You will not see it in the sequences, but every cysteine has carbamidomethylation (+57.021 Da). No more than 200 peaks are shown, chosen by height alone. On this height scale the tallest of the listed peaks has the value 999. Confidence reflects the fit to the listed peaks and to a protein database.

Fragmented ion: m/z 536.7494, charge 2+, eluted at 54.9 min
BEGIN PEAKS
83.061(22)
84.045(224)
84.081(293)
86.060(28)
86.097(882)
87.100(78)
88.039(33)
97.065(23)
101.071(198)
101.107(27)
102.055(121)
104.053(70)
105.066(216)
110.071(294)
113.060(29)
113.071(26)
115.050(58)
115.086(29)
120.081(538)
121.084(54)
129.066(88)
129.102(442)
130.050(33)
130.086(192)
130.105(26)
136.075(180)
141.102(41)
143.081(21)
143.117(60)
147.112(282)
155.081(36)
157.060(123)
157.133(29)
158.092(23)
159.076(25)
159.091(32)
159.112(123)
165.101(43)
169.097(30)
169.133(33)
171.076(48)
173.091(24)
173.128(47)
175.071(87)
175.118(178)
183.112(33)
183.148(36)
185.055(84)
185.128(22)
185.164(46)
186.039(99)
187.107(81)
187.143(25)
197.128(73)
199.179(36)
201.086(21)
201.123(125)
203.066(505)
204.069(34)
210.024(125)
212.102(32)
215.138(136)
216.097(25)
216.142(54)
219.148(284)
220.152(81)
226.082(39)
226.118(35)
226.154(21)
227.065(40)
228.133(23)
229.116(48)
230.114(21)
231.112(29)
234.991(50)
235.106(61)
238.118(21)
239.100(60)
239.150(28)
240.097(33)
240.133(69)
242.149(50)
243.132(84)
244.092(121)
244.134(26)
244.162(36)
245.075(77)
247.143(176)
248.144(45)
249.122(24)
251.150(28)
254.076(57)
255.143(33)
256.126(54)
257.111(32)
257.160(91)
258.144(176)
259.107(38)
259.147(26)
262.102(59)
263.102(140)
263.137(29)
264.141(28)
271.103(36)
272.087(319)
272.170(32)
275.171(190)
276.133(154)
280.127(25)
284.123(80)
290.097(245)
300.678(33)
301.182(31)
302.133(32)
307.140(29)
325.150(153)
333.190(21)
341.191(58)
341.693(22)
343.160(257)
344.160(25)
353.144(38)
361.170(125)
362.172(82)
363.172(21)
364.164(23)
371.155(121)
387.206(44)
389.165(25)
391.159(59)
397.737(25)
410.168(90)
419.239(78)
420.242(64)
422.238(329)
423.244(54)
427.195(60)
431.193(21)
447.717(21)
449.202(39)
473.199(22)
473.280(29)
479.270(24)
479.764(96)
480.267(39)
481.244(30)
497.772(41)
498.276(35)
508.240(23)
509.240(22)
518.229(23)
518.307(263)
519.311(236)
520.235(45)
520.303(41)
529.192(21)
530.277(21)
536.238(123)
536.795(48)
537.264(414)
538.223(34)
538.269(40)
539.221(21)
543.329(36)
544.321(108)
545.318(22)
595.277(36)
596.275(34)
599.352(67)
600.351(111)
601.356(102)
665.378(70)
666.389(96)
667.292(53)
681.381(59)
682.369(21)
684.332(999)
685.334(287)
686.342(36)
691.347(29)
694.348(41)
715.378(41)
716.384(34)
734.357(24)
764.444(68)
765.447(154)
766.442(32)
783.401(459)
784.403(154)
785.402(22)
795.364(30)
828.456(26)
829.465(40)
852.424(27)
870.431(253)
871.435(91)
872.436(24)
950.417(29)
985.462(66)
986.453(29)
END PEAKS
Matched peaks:
84.05,imm. Q-NH3
84.08,imm. K-NH3
88.04,imm. D
101.07,imm. Q
101.11,imm. K
120.08,imm. F
121.08,imm. F isotope
129.10,y1-H2O+
130.09,y1-NH3+
130.11,y1-H2O+ isotope
147.11,y1+
175.07,a2+
185.06,b2-H2O+
186.04,b2-NH3+
203.07,b2+
204.07,b2+ isotope
257.16,y2-H2O+
258.14,y2-NH3+
259.15,y2-NH3+ isotope
262.10,a3+
272.09,b3-H2O+
275.17,y2+
284.12,internal N(+0.98)SV-H2O
290.10,b3+
302.13,internal N(+0.98)SV
361.17,a4+
362.17,internal VFD
363.17,internal VFD isotope
371.16,b4-H2O+
389.17,b4+
391.16,internal DFQ
410.17,internal FDF
422.24,y3+
423.24,y3+ isotope
449.20,internal N(+0.98)SVF
509.24,internal VFDF
520.24,y4-NH3+
684.33,y5+
685.33,y5+ isotope
686.34,y5+ 2nd isotope
783.40,y6+
784.40,y6+ isotope
785.40,y6+ 2nd isotope
852.42,y7-H2O+
870.43,y7+
871.44,y7+ isotope
872.44,y7+ 2nd isotope
985.46,y8+
Suggested sequence: SN(+0.98)SVFDFQK
Probability: 0.99
Lower-ranked matches: none
Chemical formula: C48H69N11O17 | Error: -2.8 ppm | Intensity explained: 43% | Backbone bonds with an ion: 7 of 8 | Protein match: Deoxyribonuclease gamma (DNASE1L3, Q13609) | Observed mass: 1071.484 Da

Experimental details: Sample organism: Homo sapiens. Sample conditions: material: lung tissue; clinical group: lung adenocarcinoma tumor; method: nanoLC-MS/MS, Q Exactive Plus, data-dependent, label-free. Proteins were subjected to digestion with trypsin. The fragments were produced by HCD.